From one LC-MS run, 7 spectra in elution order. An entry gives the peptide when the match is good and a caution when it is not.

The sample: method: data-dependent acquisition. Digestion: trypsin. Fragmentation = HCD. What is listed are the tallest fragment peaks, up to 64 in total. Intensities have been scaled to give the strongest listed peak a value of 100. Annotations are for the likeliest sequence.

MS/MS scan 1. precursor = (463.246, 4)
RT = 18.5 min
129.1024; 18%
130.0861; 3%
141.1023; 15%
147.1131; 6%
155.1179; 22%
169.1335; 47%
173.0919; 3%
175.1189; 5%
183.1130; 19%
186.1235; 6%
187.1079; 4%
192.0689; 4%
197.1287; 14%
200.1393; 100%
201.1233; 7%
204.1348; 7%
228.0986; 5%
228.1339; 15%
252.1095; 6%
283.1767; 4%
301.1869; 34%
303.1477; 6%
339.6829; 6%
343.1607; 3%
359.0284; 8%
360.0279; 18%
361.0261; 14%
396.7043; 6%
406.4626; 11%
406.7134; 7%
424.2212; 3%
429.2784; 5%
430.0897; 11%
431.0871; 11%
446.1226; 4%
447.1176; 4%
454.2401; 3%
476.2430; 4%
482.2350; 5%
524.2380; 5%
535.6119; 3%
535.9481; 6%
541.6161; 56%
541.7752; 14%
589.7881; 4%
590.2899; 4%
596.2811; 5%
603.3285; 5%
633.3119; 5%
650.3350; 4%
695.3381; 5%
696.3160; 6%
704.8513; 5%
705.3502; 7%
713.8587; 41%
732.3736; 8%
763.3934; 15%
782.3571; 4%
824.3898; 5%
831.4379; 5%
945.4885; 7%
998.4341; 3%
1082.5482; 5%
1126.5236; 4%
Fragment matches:
- y1 +K, 147.1131
- y2 +G, 204.1348
- y3 +P, 301.1869
- y5 +MK(carb), 603.3285
- y6 +E, 732.3736
- y7 +V, 831.4379
- y8 +N, 945.4885
- y9 +H, 1082.5482
- y9(2+), 541.7752
- y13(2+), 713.8587
- y13(3+), 476.2430
- y14(2+) +V, 763.3934
- y15(3+) +P, 541.6161
- y15(4+), 406.4626
- b2 +NI, 228.1339
- y1-H2O, 129.1024
- y1-NH3, 130.0861
- y2-H2O, 186.1235
- y2-NH3, 187.1079
- y3-H2O, 283.1767
- y13-H2O(2+), 704.8513
- y13-NH3(2+), 705.3502
- a2, 200.1393
- internal PV-CO, 169.1335
- internal TV-H2O, 183.1130
- internal PV, 197.1287
- internal TV, 201.1233
- internal HN, 252.1095
- internal MK(carb), 303.1477
- internal NVE, 343.1607
- y15(4+) M+1, 406.7134
Likeliest peptide: NIPVGSTVHNVEMK(carb)PGK
P(correct): 40%
Next best: none close
Measured neutral mass: 1848.955 Da

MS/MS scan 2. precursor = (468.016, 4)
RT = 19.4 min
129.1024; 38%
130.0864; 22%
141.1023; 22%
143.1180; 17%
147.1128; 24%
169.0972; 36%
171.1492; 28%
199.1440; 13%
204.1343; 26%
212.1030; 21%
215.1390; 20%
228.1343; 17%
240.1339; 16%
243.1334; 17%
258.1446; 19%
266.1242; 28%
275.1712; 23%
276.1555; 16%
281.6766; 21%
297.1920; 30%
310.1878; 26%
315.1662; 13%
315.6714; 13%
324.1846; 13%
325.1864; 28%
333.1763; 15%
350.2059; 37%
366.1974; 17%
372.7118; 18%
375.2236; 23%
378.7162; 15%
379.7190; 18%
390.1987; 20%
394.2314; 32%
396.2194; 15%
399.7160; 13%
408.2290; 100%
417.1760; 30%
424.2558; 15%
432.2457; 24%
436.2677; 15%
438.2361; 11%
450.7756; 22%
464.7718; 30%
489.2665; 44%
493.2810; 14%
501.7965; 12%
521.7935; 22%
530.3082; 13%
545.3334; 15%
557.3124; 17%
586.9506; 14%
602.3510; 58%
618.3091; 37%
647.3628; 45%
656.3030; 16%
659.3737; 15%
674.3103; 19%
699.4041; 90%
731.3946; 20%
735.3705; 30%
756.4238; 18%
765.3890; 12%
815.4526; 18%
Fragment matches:
- y1 +K, 147.1128
- y2 +E, 276.1555
- y3 +V, 375.2236
- y5 +GI, 545.3334
- y6 +G, 602.3510
- y7 +P, 699.4041
- y7(2+), 350.2059
- b2 +HQ, 266.1242
- b5 +K(cam)PV, 647.3628
- b5(2+), 324.1846
- b6(2+) +P, 372.7118
- b7 +A, 815.4526
- b7(2+), 408.2290
- b8(2+) +L, 464.7718
- b9(2+) +N, 521.7935
- y1-H2O, 129.1024
- y1-NH3, 130.0864
- y2-H2O, 258.1446
- b5-NH3(2+), 315.6714
- b7-NH3(2+), 399.7160
- internal PA-CO, 141.1023
- internal PA, 169.0972
- internal PGG, 212.1030
- internal LN, 228.1343
- internal PGGI, 325.1864
- internal PGGIV, 424.2558
Likeliest peptide: HQK(cam)PVPALNQPGGIVEK
P(correct): 55%
Next best: (cam)-HQKPVPALNQPGGIVEK (10%); H(cam)QKPVPALNQPGGIVEK (5%)
Same sequence; the site is what is uncertain.
Measured neutral mass: 1868.035 Da

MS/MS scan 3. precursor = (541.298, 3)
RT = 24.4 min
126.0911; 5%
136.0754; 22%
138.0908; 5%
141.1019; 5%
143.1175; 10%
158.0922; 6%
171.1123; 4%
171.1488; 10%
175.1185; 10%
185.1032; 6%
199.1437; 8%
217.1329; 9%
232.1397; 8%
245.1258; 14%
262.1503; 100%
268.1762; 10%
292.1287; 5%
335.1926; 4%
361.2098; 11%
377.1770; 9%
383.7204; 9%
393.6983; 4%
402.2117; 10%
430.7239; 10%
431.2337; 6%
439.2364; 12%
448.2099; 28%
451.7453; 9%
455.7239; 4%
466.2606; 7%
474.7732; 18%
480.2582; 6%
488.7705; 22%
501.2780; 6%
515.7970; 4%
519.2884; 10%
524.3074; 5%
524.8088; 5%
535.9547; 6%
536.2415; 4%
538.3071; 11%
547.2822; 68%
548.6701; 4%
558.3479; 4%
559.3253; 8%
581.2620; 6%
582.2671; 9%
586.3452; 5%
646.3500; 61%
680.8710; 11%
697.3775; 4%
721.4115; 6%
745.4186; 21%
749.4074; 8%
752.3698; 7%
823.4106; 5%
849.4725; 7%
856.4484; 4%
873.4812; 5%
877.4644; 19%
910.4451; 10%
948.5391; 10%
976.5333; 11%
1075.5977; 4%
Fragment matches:
- y1 +R, 175.1185
- y2 +S, 262.1503
- y3 +D, 377.1770
- y4 +A, 448.2099
- y5 +V, 547.2822
- y6 +V, 646.3500
- y7 +V, 745.4186
- y8 +Q, 873.4812
- b4, 586.3452
- b5 +Y, 749.4074
- b6 +Q, 877.4644
- b6(2+), 439.2364
- b7 +V, 976.5333
- b7(2+), 488.7705
- b8 +V, 1075.5977
- b8(2+), 538.3071
- b11(2+) +VAD, 680.8710
- y1-NH3, 158.0922
- y2-NH3, 245.1258
- y8-NH3, 856.4484
- b6-NH3(2+), 430.7239
- b7-NH3(2+), 480.2582
- a4, 558.3479
- a5, 721.4115
- a6, 849.4725
- a7, 948.5391
- internal VA-CO, 143.1175
- internal VA, 171.1123
- internal VV-CO, 171.1488
- internal VV, 199.1437
- internal YQ, 292.1287
- Imm-Y, 136.0754
Likeliest peptide: (cam)-KRPFYQVVVADSR
P(correct): 15%
Next best: K(cam)RPFYQVVVADSR (15%)
Same sequence; the site is what is uncertain.
Measured neutral mass: 1620.872 Da

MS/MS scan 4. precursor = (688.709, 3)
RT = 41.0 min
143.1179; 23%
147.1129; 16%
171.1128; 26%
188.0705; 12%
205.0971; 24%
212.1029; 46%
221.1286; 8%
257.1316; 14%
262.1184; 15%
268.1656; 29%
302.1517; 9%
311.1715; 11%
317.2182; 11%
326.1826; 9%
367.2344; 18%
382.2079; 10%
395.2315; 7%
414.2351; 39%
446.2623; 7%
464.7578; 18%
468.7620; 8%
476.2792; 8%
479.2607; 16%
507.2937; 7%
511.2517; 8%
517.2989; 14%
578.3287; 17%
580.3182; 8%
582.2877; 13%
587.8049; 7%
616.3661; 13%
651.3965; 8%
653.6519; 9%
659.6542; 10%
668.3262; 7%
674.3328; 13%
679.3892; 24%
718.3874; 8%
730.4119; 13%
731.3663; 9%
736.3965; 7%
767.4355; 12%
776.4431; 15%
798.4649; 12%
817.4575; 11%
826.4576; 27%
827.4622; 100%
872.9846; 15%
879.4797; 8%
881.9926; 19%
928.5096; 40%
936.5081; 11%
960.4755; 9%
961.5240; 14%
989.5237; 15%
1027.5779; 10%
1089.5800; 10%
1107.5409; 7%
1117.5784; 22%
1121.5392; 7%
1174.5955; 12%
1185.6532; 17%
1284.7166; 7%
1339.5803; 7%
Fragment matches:
- y1 +K, 147.1129
- y3 +AV, 317.2182
- y4 +E, 446.2623
- y5 +A, 517.2989
- y6 +V, 616.3661
- y7 +N, 730.4119
- y8 +P, 827.4622
- y8(2+), 414.2351
- y9 +T, 928.5096
- y9(2+), 464.7578
- y10 +V, 1027.5779
- y12 +GT, 1185.6532
- y13 +V, 1284.7166
- y15(2+) +PK(ac), 776.4431
- y17(2+) +PN, 881.9926
- b2 +GL, 171.1128
- b3 +M, 302.1517
- b8, 879.4797
- y15-H2O(2+), 767.4355
- y17-H2O(2+), 872.9846
- a2, 143.1179
- internal PN, 212.1029
- internal PK(ac), 268.1656
- internal PNV, 311.1715
- internal PK(ac)V, 367.2344
- internal NPK(ac), 382.2079
- internal PNPK(ac), 479.2607
- internal PNVAE, 511.2517
- internal PNPK(ac)V, 578.3287
- internal PNVAEA, 582.2877
Likeliest peptide: GLMPNPK(ac)VGTVTPNVAEAVK
P(correct): 90%
Next best: none close
Modifications: acetylation on K7 | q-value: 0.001 | Measured neutral mass: 2063.105 Da

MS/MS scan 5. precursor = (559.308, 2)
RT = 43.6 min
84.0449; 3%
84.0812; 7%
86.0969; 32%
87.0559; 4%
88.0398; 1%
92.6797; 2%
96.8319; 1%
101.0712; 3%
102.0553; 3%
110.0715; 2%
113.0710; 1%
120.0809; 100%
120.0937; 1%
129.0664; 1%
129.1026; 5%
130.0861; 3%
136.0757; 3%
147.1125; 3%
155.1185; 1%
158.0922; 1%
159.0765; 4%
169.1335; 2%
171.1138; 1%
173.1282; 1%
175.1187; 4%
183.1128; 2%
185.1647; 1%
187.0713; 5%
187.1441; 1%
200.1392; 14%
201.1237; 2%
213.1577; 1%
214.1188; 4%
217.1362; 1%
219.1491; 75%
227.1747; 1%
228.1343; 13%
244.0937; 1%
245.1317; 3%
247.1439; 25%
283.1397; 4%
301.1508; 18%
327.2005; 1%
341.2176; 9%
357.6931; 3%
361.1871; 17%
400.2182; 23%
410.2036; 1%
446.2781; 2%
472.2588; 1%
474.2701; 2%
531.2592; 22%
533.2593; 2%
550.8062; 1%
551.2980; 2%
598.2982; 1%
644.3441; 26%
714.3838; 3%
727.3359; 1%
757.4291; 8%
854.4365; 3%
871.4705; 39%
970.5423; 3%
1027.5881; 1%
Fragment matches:
- y1 +K, 147.1125
- y3 +D(-h2o)G, 301.1508
- y4 +V, 400.2182
- y5 +M, 531.2592
- y6 +L, 644.3441
- y7 +I, 757.4291
- y8 +N, 871.4705
- y9 +V, 970.5423
- b2 +FV, 247.1439
- b3 +N, 361.1871
- b4 +I, 474.2701
- y1-H2O, 129.1026
- y1-NH3, 130.0861
- y3-H2O, 283.1397
- y8-NH3, 854.4365
- a2, 219.1491
- a4, 446.2781
- internal NI-CO, 200.1392
- internal VN, 214.1188
- internal LM-CO, 217.1362
- internal IL, 227.1747
- internal NI, 228.1343
- internal LM, 245.1317
- internal VNI, 327.2005
- internal NIL, 341.2176
- internal NILM, 472.2588
- Imm-K-NH3, 84.0812
- Imm-L/I, 86.0969
- Imm-N, 87.0559
- Imm-F, 120.0809
Likeliest peptide: FVNILMVD(-h2o)GK
P(correct): 90%
Next best: none close
Modifications: dehydration on D8 | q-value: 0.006 | Measured neutral mass: 1116.601 Da

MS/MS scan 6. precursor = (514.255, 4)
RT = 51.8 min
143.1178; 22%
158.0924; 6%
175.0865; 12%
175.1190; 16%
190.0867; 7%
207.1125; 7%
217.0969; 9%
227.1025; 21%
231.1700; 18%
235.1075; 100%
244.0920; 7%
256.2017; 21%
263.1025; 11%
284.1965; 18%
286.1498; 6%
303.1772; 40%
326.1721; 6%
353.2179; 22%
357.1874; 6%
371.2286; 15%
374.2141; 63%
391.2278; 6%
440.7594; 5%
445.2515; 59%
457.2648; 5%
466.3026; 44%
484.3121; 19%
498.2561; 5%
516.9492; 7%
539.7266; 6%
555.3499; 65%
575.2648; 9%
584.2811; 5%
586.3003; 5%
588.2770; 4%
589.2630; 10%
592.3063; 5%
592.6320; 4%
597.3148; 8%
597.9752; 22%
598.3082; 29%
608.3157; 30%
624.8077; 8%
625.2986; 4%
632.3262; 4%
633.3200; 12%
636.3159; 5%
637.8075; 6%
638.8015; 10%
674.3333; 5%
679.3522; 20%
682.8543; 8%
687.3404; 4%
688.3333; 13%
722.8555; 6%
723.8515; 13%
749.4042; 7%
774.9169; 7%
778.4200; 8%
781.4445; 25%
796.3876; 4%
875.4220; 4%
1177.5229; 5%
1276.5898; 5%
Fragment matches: no ion series assigned
Likeliest peptide: unidentified
Measured neutral mass: 2052.991 Da

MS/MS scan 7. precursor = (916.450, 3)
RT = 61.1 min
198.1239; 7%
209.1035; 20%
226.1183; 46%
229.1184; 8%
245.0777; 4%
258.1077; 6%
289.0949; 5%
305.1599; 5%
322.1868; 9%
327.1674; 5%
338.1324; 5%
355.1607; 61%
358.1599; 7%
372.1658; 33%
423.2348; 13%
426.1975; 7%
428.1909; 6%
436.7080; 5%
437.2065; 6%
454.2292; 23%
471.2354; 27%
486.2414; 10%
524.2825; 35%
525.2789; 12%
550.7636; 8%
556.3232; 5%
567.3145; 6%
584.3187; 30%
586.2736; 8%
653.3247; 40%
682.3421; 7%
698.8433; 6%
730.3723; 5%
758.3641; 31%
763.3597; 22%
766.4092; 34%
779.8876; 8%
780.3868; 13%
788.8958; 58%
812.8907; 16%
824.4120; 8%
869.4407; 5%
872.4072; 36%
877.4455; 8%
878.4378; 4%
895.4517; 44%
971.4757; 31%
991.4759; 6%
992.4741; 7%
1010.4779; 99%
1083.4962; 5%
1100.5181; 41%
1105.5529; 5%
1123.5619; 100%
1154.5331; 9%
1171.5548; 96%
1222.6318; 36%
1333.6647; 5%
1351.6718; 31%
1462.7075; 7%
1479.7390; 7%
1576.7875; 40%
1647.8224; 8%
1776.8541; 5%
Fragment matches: no ion series assigned
Likeliest peptide: none found
Measured neutral mass: 2746.328 Da